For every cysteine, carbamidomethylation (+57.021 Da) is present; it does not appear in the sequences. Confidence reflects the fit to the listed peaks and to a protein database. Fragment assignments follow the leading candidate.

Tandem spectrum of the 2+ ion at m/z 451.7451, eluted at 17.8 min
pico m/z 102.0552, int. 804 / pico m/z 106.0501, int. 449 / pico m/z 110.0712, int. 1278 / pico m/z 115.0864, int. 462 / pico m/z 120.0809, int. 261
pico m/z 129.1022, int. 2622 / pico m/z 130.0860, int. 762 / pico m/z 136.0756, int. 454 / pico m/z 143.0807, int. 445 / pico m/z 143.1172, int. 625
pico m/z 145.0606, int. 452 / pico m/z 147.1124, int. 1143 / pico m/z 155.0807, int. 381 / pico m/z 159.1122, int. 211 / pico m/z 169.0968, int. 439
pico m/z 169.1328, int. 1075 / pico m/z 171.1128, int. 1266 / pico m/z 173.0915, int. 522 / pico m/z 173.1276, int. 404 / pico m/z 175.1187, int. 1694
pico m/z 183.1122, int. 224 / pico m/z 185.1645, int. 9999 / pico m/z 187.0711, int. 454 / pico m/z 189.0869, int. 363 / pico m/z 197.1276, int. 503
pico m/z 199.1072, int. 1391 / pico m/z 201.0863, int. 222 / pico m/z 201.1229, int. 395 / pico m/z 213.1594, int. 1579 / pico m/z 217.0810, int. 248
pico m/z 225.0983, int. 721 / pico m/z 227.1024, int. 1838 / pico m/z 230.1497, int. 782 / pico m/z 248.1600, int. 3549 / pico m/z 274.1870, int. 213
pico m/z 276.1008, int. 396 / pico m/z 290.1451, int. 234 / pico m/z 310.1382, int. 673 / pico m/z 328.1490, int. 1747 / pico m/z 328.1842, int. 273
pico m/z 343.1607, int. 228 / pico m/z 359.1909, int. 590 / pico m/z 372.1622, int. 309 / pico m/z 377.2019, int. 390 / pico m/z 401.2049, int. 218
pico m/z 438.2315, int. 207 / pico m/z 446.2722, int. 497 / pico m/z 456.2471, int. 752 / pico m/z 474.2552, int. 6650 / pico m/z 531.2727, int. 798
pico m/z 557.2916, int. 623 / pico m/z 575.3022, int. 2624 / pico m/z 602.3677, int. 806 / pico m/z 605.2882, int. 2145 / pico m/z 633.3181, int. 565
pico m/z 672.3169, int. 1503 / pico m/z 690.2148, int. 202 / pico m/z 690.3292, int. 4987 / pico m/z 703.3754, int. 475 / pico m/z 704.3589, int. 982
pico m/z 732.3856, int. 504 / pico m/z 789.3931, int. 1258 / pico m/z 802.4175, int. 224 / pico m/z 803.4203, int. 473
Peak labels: a2+ (185.1645); y4+ (474.2552); y6+ (690.3292); y2+ (248.1600); y5+ (575.3022); y1-H2O+ (129.1022); internal-PE (227.1024); internal-TPE (328.1490); b2+ (213.1594); y6-H2O+ (672.3169); internal-TP (199.1072); internal-TP-CO (171.1128); y7+ (789.3931); y1+ (147.1124); immonium E (102.0552); y2-H2O+ (230.1497); y1-NH3+ (130.0860); y4-H2O+ (456.2471); internal-TPE-H2O (310.1382); y5-H2O+ (557.2916); y3-H2O+ (359.1909); y3+ (377.2019); internal-DT-CO (189.0869); b3+ (328.1842); internal-DT (217.0810)
What it could be:
- LVDTPETK | confident, 99%
Mods: none
Chemical formula: C39H67N9O15
Share of listed intensity explained: 70%
Backbone bonds with an ion: 7 of 7
Precursor neutral mass: 901.476 Da
Order not shown by the fragments: none

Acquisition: Proteolytic enzyme: trypsin. Instrument: Q Exactive.